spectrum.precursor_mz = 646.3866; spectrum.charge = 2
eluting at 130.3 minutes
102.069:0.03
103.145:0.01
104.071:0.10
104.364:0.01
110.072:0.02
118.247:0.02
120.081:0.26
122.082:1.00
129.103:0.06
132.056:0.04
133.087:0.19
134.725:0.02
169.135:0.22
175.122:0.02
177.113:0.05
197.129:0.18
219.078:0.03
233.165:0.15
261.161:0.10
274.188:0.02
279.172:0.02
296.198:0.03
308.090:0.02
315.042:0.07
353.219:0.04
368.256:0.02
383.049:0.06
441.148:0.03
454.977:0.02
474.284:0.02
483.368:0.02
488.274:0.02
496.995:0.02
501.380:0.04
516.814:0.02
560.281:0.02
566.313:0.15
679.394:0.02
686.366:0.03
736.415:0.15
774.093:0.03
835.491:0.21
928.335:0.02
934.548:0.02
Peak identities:
  175.122 y1 +R
  566.313 y4 +PFF
  679.394 y5 +I
  736.415 y6 +G
  835.491 y7 +V
  934.548 y8 +V
  261.161 b2 +LF
  233.165 a2
  296.198 internal PVV
  353.219 internal PVVG
  120.081 F immonium
Best hit: LFPVVGIPFFR, probability 99%
Modified residues: none; Molecular formula: C67H98N14O12; Theoretical neutral mass: 1290.7489 Da; Precursor mass error: +7.6 ppm; Share of listed intensity explained: 32%; Backbone bonds with an ion: 7 of 10; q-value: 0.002; Measured neutral mass: 1290.759 Da; Order not shown by the fragments: L1-F2, P8-F10

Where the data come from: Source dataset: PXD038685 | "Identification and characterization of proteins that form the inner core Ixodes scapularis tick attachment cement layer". Species listed for the study: Ixodes scapularis and Oryctolagus cuniculus. Conditions of this sample: extract: urea protein extract, trypsin digest. Protein cleavage by trypsin. Data acquired on Q Exactive HF.